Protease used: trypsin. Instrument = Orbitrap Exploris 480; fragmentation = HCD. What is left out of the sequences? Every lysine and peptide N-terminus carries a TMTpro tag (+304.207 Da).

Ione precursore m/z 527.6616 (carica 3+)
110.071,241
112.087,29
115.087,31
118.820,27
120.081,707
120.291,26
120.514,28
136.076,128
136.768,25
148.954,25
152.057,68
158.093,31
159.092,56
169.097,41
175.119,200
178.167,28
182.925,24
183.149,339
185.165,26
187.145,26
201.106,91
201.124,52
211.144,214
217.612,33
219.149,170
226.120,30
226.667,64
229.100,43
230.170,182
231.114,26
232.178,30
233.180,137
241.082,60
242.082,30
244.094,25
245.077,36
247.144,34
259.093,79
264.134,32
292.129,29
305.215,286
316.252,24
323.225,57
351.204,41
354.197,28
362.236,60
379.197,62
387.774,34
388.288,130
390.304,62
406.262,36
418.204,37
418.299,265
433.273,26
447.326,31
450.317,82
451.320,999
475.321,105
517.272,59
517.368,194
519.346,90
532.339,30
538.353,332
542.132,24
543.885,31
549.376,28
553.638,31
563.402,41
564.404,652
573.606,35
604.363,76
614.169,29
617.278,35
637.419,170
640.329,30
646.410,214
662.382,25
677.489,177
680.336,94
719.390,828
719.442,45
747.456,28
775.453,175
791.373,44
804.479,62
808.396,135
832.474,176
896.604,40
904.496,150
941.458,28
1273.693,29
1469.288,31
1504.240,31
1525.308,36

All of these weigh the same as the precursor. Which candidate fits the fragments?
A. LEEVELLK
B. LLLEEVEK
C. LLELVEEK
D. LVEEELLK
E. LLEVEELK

D (LVEEELLK). The counts of b and y ions that match are 6 for A, 2 for B, 2 for C, 8 for D and 3 for E.

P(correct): 99%
Peaks accounted for: [(451.320, "y1+"), (564.404, "y2+"), (677.489, "y3+"), (418.299, "b1+"), (517.368, "b2+"), (646.410, "b3+"), (775.453, "b4+"), (904.496, "b5+"), (390.304, "a1+"), (747.456, "a4+"), (305.215, "tag ion")]